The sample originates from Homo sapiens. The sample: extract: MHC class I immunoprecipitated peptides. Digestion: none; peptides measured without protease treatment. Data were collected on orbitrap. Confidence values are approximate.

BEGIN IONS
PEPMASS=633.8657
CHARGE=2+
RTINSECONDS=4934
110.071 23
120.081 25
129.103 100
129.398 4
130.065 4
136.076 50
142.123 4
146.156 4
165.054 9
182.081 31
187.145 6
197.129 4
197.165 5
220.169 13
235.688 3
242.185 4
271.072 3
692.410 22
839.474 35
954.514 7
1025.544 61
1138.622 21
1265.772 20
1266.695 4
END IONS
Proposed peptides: {"KLADFGLARLY": "about even, 50%", "KLADFGLARIY": "about even, 50%"}
Mass alone cannot separate the I and L versions.
Precursor neutral mass: 1265.717 Da
Peak identities for the first candidate:
1025.544  y9
136.076  immonium Y
839.474  y7
182.081  y1
120.081  immonium F
692.410  y6
1138.622  y10
954.514  y8
242.185  b2